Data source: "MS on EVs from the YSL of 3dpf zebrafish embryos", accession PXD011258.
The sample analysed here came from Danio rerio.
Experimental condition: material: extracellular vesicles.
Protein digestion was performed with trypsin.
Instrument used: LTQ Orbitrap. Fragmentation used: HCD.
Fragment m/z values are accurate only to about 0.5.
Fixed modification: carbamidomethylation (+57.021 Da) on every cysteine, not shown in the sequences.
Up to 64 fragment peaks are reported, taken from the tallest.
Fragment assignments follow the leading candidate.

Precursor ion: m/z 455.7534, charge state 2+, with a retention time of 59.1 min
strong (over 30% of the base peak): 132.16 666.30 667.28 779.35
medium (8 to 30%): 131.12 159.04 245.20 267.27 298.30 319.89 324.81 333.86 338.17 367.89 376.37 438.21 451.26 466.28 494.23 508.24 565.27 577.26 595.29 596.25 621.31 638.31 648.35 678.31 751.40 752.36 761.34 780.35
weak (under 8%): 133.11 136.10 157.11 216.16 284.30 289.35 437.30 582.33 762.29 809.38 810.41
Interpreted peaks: 131.12 = a(2); 132.16 = y(1); 159.04 = b(2); 216.16 = b(3); 245.20 = y(2); 298.30 = y(3)-H2O or b(6)²⁺; 333.86 = b(7)²⁺; 438.21 = a(5); 466.28 = b(5); 577.26 = b(6)-H2O; 582.33 = y(5); 595.29 = b(6); 596.25 = b(6) 13C; 638.31 = a(7); 648.35 = b(7)-H2O; 666.30 = b(7); 667.28 = b(7) 13C; 751.40 = a(8); 761.34 = b(8)-H2O; 762.29 = b(8)-H2O 13C; 779.35 = b(8); 780.35 = b(8) 13C; 809.38 = y(8)
Best candidate: TGGIHEALL
Match confidence: very high, 99%
Modified residues: none | Calculated monoisotopic mass: 909.4920 Da | Matched intensity: 69% | Cleavages seen: 8 of 8 | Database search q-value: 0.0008 | Measured neutral mass: 909.492 Da | Specificity: one end was not made by the enzyme